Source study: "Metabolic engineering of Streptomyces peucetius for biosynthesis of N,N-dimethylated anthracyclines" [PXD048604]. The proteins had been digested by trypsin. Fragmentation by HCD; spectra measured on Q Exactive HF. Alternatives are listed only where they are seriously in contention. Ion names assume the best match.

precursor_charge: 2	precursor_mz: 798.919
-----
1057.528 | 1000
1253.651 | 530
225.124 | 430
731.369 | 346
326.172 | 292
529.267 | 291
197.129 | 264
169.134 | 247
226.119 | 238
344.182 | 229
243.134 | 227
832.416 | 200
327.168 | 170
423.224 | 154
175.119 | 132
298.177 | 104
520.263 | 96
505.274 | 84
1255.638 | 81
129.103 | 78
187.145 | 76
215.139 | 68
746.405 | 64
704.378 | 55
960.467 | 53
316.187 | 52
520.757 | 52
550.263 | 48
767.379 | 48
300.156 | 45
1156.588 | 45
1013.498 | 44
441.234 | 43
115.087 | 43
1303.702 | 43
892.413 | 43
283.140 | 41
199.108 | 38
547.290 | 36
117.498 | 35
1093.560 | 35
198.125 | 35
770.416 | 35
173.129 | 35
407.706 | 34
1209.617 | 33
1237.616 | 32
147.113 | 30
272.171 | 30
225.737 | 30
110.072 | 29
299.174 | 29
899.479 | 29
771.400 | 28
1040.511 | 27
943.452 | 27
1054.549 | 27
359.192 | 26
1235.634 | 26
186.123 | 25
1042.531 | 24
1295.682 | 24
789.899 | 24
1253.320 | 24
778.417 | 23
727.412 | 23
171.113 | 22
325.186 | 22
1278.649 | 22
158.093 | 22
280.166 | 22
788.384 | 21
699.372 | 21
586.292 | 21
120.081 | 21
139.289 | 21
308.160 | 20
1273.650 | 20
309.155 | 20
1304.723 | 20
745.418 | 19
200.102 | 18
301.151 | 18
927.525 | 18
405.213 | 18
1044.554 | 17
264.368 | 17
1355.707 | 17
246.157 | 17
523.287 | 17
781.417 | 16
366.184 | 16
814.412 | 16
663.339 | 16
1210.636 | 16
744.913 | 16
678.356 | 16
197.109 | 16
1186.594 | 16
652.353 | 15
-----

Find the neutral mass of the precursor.
Mass (neutral) 1595.823 Da, computed as (m/z − 1.00728) × 2.

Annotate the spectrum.
158.093 y1-NH3
169.134 int(PV-CO)
171.113 int(TP-CO)
175.119 y1
197.129 int(PV)
198.125 int(PQ-CO)
199.108 int(TP)
215.139 a2
225.124 b2-H2O
226.119 int(PQ)
243.134 b2
246.157 y2
280.166 int(TPV-H2O)
298.177 int(TPV)
309.155 int(PQT-H2O)
316.187 a3
325.186 int(VPQ)
326.172 b3-H2O
327.168 int(PQT)
344.182 b3
407.706 y8-H2O(2+)
423.224 b4-H2O
441.234 b4
505.274 y5
520.263 y10-H2O(2+)
520.757 y10-NH3(2+)
523.287 int(PVPQT)
529.267 y10(2+)
731.369 y7
814.412 y8-H2O
832.416 y8
943.452 y9-NH3
960.467 y9
1040.511 y10-NH3
1057.528 y10
1156.588 y11
1235.634 y12-H2O
1253.651 y12

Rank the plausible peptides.
[Acetyl]-SITPVPQTPETGTAR 99%

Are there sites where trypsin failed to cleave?
Missed cleavages: none.

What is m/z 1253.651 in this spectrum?
You are looking at y12 at m/z 1253.651, which corresponds to the last 12 residues (PVPQTPETGTAR), charge 1+.

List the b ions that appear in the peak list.
b2, b3 and b4.

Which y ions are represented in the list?
y1, y2, y5, y7, y8, y9, y10, y11 and y12.